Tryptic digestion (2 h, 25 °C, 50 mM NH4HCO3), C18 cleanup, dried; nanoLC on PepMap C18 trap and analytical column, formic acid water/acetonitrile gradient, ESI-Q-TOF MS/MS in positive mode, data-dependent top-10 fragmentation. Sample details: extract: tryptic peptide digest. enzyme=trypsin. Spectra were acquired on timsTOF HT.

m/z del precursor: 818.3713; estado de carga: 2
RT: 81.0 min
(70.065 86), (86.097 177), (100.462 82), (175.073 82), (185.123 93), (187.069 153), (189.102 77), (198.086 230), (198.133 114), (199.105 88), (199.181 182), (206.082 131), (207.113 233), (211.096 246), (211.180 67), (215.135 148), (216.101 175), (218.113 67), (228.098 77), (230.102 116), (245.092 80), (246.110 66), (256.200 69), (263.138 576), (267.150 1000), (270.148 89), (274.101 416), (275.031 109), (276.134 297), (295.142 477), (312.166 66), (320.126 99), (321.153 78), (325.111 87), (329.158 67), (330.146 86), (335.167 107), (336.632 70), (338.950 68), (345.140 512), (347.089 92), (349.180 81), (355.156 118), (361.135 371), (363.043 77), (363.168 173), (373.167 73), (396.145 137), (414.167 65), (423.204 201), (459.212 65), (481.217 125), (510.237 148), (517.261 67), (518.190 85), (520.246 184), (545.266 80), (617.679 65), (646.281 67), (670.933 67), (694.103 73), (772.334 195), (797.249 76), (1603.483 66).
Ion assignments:
- 520.246: y5
- 295.142: b2 +FF
- 423.204: b3 +Q
- 510.237: b4 +S
- 267.150: a2
- 228.098: internal-SSA-H2O
- 246.110: internal-SSA
- 320.126: internal-FGD
- 345.140: internal-SADA
- 361.135: internal-SSAD
- 363.168: internal-FQS
- 86.097: imm(L/I)
Leading candidate: FFQSFGDLSSADAIM
Posterior probability: 0.80
Alternatives: none found